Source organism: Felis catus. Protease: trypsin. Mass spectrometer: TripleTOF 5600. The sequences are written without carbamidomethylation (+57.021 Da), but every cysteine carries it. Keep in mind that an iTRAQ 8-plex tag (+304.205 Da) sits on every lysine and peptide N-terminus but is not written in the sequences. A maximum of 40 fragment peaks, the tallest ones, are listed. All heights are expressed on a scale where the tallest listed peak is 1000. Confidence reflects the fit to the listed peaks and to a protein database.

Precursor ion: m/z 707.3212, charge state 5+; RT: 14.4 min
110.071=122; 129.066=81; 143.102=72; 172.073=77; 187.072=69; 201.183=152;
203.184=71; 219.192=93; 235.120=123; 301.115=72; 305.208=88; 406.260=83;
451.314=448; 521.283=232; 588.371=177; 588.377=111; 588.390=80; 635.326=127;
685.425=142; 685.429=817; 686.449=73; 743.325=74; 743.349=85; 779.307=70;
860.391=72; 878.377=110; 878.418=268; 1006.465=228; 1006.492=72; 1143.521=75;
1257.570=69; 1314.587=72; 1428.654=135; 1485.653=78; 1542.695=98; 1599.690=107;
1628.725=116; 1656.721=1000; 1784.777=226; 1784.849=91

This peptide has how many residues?
It contains 34 residues.

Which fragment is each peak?
451.314 y1, 588.377 y2, 685.429 y3, 406.260 b1, 521.283 b2, 635.326 b3, 878.418 b6, 1006.465 b7, 1143.521 b8, 1257.570 b10, 1314.587 b11, 1428.654 b13, 1485.653 b14, 743.325 b14(2+), 1542.695 b15, 1599.690 b16, 1656.721 b17, 1784.777 b19, 860.391 b6-H2O, 1628.725 a17, 129.066 internal AG, 187.072 internal GE, 301.115 internal DNA, 110.071 immonium H

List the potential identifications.
TDNAGDQHGGGGGGGGGAGAAGGGGGENYDDPHK
P(correct): 99%

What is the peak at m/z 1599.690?
m/z 1599.690 is assigned as b16, that is, the first 16 residues (TDNAGDQHGGGGGGGG), charge 1+.